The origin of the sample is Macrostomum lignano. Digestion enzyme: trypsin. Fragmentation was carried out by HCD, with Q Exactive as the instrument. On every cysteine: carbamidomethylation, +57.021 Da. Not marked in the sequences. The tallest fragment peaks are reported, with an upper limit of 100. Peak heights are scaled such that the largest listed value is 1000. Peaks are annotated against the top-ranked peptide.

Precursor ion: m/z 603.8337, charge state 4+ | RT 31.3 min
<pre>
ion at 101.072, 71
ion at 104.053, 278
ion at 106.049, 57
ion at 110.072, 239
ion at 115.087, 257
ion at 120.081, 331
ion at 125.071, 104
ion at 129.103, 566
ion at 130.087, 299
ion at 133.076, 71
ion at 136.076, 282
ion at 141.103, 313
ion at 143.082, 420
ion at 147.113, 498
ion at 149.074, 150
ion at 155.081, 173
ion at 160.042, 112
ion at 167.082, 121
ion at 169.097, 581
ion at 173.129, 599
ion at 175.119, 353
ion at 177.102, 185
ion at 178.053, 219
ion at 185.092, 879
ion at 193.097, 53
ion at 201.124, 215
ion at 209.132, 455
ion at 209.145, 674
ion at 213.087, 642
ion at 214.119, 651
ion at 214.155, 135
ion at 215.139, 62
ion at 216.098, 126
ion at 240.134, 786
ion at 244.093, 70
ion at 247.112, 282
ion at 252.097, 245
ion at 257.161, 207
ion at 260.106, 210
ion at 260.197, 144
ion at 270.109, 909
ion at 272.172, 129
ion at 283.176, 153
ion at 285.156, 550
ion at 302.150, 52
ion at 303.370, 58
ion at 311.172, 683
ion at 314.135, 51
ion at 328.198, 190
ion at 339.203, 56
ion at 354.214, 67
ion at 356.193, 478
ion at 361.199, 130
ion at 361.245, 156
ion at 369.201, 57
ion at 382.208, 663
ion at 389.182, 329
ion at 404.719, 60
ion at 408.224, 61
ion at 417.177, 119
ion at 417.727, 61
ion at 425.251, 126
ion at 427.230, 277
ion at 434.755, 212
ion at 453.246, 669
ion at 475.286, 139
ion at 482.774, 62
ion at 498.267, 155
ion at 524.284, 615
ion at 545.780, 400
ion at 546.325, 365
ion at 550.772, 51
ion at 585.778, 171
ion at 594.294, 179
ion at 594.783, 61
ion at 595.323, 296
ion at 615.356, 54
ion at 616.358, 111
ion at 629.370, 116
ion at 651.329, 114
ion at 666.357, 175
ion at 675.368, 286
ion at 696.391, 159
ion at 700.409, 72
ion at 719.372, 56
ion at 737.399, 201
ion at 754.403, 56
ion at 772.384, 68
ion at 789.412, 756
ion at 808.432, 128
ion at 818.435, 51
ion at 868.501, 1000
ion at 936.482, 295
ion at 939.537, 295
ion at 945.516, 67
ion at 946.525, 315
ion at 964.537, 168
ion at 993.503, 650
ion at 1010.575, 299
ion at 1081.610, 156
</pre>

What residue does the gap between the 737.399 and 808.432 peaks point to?
Observed 71.033, residue mass 71.037, matched to alanine (A).

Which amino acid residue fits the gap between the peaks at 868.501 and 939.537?
The peaks are 71.036 apart, matching alanine (A) with residue mass 71.037.

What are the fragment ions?
175.119 y1, 272.172 y2, 629.370 y6, 700.409 y7, 868.501 y9, 434.755 y9++, 939.537 y10, 1010.575 y11, 1081.610 y12, 696.391 y16++, 143.082 b2, 214.119 b3, 285.156 b4, 356.193 b5, 427.230 b6, 498.267 b7, 595.323 b8, 666.357 b9, 737.399 b10, 808.432 b11, 125.071 b2-H2O, 115.087 a2, 257.161 a4, 328.198 a5, 240.134 internal AAP, 311.172 internal AAAP, 382.208 internal PAAAA, 453.246 internal PAAAAA

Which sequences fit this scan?
AAAAAAAPAAAAAAPAAAAAAPAAAASKPR, 0.99